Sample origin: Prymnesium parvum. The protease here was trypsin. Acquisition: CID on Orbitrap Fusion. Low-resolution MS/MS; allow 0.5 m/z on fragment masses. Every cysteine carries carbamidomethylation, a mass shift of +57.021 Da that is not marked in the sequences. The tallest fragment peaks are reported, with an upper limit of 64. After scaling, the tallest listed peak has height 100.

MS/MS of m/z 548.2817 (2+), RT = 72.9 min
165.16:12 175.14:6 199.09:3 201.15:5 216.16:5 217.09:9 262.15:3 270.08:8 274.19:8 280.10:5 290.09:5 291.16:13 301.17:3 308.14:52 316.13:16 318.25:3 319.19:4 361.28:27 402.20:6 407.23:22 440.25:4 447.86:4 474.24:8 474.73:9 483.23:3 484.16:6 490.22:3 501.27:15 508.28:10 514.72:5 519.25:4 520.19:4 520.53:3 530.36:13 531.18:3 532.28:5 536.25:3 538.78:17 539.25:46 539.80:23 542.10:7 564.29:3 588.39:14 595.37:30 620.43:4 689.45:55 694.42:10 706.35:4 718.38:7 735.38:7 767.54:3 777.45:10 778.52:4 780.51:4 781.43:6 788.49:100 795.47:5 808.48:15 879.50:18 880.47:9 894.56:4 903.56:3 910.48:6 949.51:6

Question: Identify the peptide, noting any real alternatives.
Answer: FCVTNLSVR 0.99

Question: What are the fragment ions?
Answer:
788.49  y7
689.45  y6
308.14  b2
539.25  parent-H2O++
361.28  y3
407.23  b3
588.39  y5
291.16  b2-NH3
508.28  b4
474.73  y8++
474.24  y4
274.19  y2
735.38  b6
718.38  b6-NH3
175.14  y1
280.10  a2
290.09  b2-H2O
490.22  b4-H2O
903.56  b8-H2O

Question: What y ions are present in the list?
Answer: y1, y2, y3, y4, y5, y6, y7 and y8.

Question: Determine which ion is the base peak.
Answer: Assignment for m/z 788.49: y7, i.e. the last 7 residues (VTNLSVR), charge 1+.

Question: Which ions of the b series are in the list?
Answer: b2, b3, b4 and b6.

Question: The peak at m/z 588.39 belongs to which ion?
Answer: Identity of m/z 588.39: y5 - the last 5 residues (NLSVR), charge 1+.